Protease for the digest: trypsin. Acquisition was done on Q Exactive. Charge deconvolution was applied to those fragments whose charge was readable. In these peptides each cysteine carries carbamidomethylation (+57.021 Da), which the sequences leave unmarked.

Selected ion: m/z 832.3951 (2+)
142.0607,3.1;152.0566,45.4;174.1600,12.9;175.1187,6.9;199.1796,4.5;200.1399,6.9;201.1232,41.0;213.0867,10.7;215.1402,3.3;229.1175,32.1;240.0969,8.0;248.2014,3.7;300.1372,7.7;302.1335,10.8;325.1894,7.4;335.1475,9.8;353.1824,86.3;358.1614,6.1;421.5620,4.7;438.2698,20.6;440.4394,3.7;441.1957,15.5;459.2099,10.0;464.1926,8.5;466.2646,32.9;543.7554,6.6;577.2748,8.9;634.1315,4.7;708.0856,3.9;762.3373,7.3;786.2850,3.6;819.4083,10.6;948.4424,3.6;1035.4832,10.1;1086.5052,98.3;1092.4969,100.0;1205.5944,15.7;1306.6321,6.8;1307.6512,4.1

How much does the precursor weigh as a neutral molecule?
The expression (m/z − 1.00728) × 2 evaluates to 1662.776 Da.

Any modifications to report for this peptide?
Nope.

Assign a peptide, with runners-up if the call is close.
DLETLGSEEIIECR
Posterior probability: 0.99

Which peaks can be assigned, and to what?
{"y1+": 175.1187, "a2+": 201.1232, "internal TL": 215.1402, "b2+": 229.1175, "y2+": 335.1475, "b3+": 358.1614, "b4-H2O+": 441.1957, "b4+": 459.2099, "y3+": 464.1926, "y4+": 577.2748, "y6+": 819.4083, "y7+": 948.4424, "y8+": 1035.4832, "y9+": 1092.4969, "y10+": 1205.5944, "y11+": 1306.6321}

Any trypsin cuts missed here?
None were missed.

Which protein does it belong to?
histone acetyltransferase (pcaf-1, Q9N3S7), residues 60 to 73.